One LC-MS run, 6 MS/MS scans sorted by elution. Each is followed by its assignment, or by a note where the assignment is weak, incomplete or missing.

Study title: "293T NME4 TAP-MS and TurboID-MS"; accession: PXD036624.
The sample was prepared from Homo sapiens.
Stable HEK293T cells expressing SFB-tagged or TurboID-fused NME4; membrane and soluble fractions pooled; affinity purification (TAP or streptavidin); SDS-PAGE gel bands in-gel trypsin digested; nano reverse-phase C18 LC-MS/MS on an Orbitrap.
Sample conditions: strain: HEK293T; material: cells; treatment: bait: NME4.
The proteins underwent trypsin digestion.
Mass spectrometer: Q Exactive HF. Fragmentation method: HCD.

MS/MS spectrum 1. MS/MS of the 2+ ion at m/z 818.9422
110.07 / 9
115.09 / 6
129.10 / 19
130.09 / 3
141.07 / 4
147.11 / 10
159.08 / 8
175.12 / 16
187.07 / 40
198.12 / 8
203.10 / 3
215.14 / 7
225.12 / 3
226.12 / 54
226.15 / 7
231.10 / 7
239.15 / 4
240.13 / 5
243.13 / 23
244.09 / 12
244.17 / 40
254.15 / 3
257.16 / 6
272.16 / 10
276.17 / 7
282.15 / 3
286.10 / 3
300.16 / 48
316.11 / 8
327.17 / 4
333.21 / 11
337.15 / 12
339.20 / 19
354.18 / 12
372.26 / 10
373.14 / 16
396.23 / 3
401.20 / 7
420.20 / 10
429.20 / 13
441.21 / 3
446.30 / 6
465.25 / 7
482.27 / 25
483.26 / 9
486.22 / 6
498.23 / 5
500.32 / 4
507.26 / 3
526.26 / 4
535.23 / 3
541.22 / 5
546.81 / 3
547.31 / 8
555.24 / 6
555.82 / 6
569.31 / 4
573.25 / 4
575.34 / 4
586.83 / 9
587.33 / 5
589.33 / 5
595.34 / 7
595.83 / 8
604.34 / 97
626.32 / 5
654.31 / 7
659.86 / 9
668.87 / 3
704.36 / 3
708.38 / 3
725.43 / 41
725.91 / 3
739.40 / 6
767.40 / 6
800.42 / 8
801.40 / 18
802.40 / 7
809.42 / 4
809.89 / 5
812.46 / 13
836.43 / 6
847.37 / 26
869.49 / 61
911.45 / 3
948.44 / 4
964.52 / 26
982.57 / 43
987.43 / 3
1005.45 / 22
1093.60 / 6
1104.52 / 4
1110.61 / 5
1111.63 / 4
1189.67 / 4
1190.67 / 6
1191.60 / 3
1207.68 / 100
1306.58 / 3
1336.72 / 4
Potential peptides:
1) GELEPQLGSPQQKPK selected as M+1 (very high)
PTMs: none | Bond coverage: 12 of 14 | Neutral mass: 1635.870 Da (M+1 peak)
Identified fragments: y1 at 147.11, y2 at 244.17, y3 at 372.26, y4 at 500.32, y6 at 725.43, y7 at 812.46, y8 at 869.49, y9 at 982.57, y10++ at 555.82, y11 at 1207.68, y11++ at 604.34, y12 at 1336.72, y12++ at 668.87, b2 at 187.07, b3 at 300.16, b4 at 429.20, b5 at 526.26, b6 at 654.31, b7 at 767.40, b9 at 911.45, y1-H2O at 129.10, y1-NH3 at 130.09, y2-H2O at 226.15, y10-NH3 at 1093.60, y10-H2O++ at 546.81, y10-NH3++ at 547.31, y11-H2O at 1189.67, y11-NH3 at 1190.67, y11-H2O++ at 595.34, y11-NH3++ at 595.83, y12-H2O++ at 659.86, b3-H2O at 282.15, a2 at 159.08, a3 at 272.16, a4 at 401.20, a7 at 739.40, int(PQ-CO) at 198.12, int(EL-CO) at 215.14, int(EL-H2O) at 225.12, int(PQ) at 226.12, int(EL) at 243.13, int(QK) at 257.16, int(PQL) at 339.20, int(PQQ) at 354.18, int(PQLG) at 396.23, int(SPQQ) at 441.21, int(PQQK) at 482.27

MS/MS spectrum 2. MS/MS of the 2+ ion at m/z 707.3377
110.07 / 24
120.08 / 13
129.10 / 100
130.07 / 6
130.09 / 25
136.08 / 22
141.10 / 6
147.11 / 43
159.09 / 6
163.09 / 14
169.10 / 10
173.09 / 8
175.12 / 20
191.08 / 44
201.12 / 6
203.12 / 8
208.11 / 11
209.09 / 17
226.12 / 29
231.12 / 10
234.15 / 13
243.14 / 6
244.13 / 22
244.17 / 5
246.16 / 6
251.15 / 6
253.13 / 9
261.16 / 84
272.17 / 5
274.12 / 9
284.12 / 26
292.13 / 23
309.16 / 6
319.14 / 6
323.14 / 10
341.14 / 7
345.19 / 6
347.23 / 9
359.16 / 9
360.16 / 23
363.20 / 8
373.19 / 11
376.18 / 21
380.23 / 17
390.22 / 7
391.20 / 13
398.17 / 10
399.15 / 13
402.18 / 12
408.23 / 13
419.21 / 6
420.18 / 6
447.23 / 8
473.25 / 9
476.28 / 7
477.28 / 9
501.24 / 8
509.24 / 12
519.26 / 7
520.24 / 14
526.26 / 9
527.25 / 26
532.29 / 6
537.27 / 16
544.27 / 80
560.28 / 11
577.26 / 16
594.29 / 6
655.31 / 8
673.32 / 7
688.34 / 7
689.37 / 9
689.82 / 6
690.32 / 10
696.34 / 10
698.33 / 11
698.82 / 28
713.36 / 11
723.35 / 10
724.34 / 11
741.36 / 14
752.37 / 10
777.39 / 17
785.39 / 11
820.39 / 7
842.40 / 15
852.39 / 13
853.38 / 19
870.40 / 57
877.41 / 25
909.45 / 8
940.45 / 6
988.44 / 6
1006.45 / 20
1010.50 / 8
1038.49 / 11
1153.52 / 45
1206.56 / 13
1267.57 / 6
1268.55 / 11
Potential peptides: unknown
Neutral mass: 1412.661 Da

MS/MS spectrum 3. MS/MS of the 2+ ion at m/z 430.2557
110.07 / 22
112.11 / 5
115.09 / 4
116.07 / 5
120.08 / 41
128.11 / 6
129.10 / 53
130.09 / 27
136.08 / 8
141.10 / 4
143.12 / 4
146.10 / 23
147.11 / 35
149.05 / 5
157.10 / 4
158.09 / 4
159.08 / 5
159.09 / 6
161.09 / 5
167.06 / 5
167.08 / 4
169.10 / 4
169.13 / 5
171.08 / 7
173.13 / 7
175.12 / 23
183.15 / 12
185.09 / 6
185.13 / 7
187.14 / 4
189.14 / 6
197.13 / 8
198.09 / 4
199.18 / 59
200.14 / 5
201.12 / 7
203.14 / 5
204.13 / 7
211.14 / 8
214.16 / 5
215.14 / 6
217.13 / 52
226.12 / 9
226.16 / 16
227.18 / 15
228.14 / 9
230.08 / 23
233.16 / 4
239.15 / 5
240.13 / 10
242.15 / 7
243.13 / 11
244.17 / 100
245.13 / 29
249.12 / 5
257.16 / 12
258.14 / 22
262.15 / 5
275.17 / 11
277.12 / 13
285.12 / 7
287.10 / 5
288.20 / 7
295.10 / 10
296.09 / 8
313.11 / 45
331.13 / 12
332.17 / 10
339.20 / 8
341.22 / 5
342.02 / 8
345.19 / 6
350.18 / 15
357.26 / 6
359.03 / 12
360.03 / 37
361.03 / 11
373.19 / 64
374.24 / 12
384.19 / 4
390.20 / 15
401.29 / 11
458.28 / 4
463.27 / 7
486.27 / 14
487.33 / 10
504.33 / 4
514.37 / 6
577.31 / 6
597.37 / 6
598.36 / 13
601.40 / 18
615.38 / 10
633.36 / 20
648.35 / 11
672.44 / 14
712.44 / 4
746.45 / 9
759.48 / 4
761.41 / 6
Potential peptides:
1) [Delta:H(2)C(2)]-FAQIVQK (moderate)
Neutral mass: 858.497 Da
Identified fragments: y1 at 147.11, y2 at 275.17, y3 at 374.24, y4++ at 244.17, y5 at 615.38, b2 at 245.13, b3 at 373.19, b4 at 486.27, y1-H2O at 129.10, y1-NH3 at 130.09, y2-H2O at 257.16, y2-NH3 at 258.14, y5-NH3 at 598.36, a1 at 146.10, a2 at 217.13, a3 at 345.19, a4 at 458.28, int(QIV) at 341.22, immonium F at 120.08

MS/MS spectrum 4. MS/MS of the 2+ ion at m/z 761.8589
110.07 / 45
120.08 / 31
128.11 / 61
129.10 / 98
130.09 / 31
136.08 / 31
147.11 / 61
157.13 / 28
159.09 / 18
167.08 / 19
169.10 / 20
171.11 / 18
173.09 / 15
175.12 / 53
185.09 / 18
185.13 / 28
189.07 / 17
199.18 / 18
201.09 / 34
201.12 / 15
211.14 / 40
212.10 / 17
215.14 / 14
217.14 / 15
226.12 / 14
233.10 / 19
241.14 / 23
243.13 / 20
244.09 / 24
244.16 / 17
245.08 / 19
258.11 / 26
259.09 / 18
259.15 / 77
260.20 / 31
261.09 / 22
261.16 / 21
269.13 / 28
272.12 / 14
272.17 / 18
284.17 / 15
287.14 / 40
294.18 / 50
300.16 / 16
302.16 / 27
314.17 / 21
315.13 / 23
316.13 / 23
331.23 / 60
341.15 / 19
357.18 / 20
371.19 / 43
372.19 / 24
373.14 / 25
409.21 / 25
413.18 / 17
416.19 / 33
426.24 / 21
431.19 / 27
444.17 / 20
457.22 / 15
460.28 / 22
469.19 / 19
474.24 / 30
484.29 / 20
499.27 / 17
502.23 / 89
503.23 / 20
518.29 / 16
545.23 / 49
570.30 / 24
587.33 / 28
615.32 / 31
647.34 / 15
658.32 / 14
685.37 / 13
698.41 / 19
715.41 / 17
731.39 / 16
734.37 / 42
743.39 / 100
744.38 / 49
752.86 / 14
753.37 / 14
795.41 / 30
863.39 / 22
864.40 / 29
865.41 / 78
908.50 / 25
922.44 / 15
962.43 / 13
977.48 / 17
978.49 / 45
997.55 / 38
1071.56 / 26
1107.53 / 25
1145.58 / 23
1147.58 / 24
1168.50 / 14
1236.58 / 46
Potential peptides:
1) [Acetyl]-LMEEIMSEKENK (low)
Neutral mass: 1521.703 Da
Identified fragments: y1 at 147.11, y2 at 261.16, y4 at 518.29, y5 at 647.34, y6 at 734.37, y7 at 865.41, y8 at 978.49, y9 at 1107.53, y10 at 1236.58, b2 at 287.14, b3 at 416.19, b4 at 545.23, b5 at 658.32, y1-H2O at 129.10, y1-NH3 at 130.09, y3-H2O at 372.19, b2-H2O at 269.13, a1 at 128.11, a2 at 259.15, prec-H2O++ at 752.86, prec-H2O++ isotope at 753.37

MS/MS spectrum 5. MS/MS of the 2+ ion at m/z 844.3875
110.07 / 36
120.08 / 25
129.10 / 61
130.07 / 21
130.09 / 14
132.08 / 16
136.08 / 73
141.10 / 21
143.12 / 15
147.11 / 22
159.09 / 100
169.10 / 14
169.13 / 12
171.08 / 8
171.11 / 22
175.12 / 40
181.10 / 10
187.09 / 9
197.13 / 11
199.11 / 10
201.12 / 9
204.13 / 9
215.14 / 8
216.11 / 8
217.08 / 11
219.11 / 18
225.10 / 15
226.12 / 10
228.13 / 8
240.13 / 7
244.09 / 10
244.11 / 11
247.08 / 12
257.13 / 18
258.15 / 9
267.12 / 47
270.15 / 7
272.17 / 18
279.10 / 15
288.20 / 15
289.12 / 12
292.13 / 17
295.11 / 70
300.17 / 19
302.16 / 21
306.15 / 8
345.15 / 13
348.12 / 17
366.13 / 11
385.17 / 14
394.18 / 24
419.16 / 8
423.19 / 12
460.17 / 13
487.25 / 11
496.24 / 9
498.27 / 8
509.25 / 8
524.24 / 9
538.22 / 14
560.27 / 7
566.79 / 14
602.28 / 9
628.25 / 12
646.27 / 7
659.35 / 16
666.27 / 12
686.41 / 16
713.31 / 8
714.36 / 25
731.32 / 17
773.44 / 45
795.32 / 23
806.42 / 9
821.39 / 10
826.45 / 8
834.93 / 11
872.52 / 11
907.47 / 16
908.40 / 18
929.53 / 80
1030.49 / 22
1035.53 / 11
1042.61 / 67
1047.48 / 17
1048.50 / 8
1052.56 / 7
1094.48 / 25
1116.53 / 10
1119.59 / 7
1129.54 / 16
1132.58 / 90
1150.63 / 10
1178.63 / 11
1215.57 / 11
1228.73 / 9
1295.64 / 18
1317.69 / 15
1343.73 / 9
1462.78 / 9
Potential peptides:
1) GLMYQWIEQDM[Oxidation]EK selected as M+1 (high)
PTMs: oxidation on M11 | Bond coverage: 9 of 12 | Neutral mass: 1686.760 Da (M+1 peak)
Identified fragments: y1 at 147.11, y3 at 423.19, y4 at 538.22, y5 at 666.27, y6 at 795.32, y7 at 908.40, y8 at 1094.48, b2 at 171.11, b3 at 302.16, y1-H2O at 129.10, y1-NH3 at 130.09, y2-H2O at 258.15, y5-CH4SO at 602.28, y6-CH4SO at 731.32, y8-CH4SO at 1030.49, a2 at 143.12, immonium Y at 136.08, immonium W at 159.09

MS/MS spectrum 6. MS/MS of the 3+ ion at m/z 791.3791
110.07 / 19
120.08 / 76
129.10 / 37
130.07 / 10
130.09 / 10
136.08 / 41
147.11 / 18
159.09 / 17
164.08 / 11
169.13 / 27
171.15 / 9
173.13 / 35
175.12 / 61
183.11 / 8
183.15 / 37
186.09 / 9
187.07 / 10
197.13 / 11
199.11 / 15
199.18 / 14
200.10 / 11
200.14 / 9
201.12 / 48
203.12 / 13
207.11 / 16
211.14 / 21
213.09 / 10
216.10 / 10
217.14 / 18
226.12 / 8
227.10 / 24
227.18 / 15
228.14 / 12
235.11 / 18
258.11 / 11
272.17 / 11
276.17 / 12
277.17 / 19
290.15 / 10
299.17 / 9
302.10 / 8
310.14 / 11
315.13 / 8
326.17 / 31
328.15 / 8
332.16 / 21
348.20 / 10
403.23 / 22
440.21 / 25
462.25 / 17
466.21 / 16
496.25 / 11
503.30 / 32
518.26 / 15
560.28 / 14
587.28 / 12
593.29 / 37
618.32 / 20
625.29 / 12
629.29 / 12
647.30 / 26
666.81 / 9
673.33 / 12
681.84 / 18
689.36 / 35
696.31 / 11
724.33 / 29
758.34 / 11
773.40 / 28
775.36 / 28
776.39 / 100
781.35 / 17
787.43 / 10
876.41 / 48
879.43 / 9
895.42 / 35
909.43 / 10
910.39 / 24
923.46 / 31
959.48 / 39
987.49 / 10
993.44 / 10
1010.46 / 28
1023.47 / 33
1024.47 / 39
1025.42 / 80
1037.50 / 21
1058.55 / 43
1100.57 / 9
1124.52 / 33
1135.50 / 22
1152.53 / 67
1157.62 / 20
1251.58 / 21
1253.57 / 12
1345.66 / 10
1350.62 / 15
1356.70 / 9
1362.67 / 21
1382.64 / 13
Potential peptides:
1) YAFGQETNVPLN[Deamidated]NFSADQVTR (high)
PTMs: deamidation on N12 | Bond coverage: 11 of 20 | Neutral mass: 2371.115 Da
Identified fragments: y1 at 175.12, y2 at 276.17, y4 at 503.30, y5 at 618.32, y6 at 689.36, y7 at 776.39, y8 at 923.46, y9 at 1037.50, y10 at 1152.53, y12 at 1362.67, y12++ at 681.84, b2 at 235.11, b9 at 1010.46, y10-NH3 at 1135.50, y12-NH3 at 1345.66, y12-NH3++ at 673.33, b9-NH3 at 993.44, a2 at 207.11, int(GQE) at 315.13, int(PLN[Deamidated]) at 326.17, int(PLN[Deamidated]N) at 440.21, int(PLN[Deamidated]NF) at 587.28, immonium F at 120.08, immonium Y at 136.08